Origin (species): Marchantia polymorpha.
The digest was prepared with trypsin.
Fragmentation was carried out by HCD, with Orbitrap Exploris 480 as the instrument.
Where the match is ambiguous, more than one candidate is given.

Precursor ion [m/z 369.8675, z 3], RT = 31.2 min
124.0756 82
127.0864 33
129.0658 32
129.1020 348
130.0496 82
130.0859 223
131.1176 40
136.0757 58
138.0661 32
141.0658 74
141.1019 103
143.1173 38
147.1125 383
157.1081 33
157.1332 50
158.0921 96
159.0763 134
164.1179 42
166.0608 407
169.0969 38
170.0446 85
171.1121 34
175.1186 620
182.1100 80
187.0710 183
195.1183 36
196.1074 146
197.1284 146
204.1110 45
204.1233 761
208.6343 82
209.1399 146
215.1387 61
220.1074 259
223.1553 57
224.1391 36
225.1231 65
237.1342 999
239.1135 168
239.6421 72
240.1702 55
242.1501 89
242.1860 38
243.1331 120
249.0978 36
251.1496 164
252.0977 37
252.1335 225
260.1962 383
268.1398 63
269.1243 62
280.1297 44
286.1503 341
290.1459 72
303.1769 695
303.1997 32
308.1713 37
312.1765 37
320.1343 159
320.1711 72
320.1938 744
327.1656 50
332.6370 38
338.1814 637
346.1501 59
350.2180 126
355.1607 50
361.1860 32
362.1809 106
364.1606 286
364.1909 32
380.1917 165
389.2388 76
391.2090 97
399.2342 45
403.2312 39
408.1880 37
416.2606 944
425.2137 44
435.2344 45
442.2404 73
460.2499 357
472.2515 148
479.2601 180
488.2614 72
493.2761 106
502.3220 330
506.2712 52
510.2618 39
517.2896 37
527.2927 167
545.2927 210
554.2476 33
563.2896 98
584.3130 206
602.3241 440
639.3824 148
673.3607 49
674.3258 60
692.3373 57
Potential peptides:
1. VHTPAGELQR: near certain
PTMs: none
Formula: C47H78N16O15
Monoisotopic mass: 1106.5833 Da
Bonds covered: 8 of 9
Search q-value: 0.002
Observed mass: 1106.581 Da
Specificity: one end was not made by the enzyme
Peak assignments:
237.1342: b2
416.2606: y3
303.1769: y2
338.1814: b3
175.1186: y1
602.3241: y5
286.1503: y2-NH3
584.3130: y5-H2O
527.2927: y4-H2O
209.1399: a2
563.2896: b6
158.0921: y1-NH3
208.6343: y3 2+
488.2614: b5-H2O
320.1711: b3-H2O
674.3258: b7-H2O
692.3373: b7
506.2712: b5
327.1656: int. TPAG
355.1607: int. PAGE
673.3607: y6
399.2342: y3-NH3
435.2344: b4
157.1081: y1-H2O
364.1909: prec-NH3 3+